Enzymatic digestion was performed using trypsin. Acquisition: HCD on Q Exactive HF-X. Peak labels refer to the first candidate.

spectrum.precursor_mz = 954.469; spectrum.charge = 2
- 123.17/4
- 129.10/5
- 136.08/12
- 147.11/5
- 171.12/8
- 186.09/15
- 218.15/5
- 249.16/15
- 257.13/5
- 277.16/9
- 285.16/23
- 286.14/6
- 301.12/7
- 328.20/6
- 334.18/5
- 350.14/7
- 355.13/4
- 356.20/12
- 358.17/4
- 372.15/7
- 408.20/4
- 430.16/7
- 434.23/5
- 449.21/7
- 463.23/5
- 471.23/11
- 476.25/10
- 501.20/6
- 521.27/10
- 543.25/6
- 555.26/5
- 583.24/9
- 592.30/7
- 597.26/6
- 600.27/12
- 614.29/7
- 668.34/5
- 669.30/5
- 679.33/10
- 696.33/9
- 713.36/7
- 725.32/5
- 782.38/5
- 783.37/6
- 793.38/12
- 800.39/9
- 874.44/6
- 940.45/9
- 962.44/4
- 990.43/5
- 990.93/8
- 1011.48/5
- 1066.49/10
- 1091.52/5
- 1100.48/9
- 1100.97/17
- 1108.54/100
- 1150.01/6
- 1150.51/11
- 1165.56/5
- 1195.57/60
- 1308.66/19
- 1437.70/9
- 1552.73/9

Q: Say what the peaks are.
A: 147.11 = y1 +K, 218.15 = y2 +A, 434.23 = y4 +SE, 521.27 = y5 +S, 592.30 = y6 +A, 679.33 = y7 +S, 793.38 = y8 +N, 940.45 = y9 +F, 1011.48 = y10 +A, 1108.54 = y11 +P, 1195.57 = y12 +S, 1308.66 = y13 +L, 1437.70 = y14 +E, 1552.73 = y15 +D, 171.12 = b2 +VA, 285.16 = b3 +N, 356.20 = b4 +A, 471.23 = b5 +D, 600.27 = b6 +E, 713.36 = b7 +L, 800.39 = b8 +S, 129.10 = y1-H2O, 1091.52 = y11-NH3, 583.24 = b6-NH3, 696.33 = b7-NH3, 782.38 = b8-H2O, 783.37 = b8-NH3, 328.20 = a4, 186.09 = int. AN, 257.13 = int. ANA, 301.12 = int. NAD, 358.17 = int. DEL, 372.15 = int. ANAD

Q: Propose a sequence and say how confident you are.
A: VANADELSPAFNSASSEAK (99%)
Another precursor seems to contribute: IYGEVVGYGSTC[+57.0215]DAGHMTSPSVDGSGAGK, 3+, precursor 953.77. Ions: 277.16 = b2, 334.18 = b3, 463.23 = b4, 476.25 = y6, 874.44 = y10